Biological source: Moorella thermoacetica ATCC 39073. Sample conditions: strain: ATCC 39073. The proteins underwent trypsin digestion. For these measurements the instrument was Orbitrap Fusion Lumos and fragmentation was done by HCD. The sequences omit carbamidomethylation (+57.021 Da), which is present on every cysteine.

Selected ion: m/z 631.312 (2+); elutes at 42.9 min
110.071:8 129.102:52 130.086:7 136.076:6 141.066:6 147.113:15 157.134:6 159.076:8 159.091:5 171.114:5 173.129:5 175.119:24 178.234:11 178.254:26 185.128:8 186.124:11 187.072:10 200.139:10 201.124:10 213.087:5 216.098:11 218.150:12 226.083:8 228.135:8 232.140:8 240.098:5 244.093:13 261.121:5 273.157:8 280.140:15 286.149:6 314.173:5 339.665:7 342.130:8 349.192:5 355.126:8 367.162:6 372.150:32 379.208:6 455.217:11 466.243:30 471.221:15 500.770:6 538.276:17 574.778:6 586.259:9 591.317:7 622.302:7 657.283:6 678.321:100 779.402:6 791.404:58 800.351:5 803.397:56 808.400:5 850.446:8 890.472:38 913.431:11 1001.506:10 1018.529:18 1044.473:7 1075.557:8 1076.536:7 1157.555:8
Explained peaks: y1+ = 175.119, y2+ = 232.140, y4+ = 466.243, y6+ = 678.321, y6++ = 339.665, y7+ = 791.404, y8+ = 890.472, y9+ = 1018.529, b2+ = 244.093, b3+ = 372.150, b4+ = 471.221, y3-NH3+ = 286.149, y9-NH3+ = 1001.506, y9-H2O++ = 500.770, b2-H2O+ = 226.083, b3-NH3+ = 355.126, a2+ = 216.098, p-H2O++ = 622.302, QV-CO internal = 200.139, PD internal = 213.087, QV internal = 228.135, imm. Y = 136.076
Shortlist:
1) NEQVLPDYAGR | 99%
Mods: none | Theoretical neutral mass: 1260.6099 Da | Cleavages seen: 7 of 10 | Residues whose order the peaks leave open: N1-E2, P6-D7, Y8-A9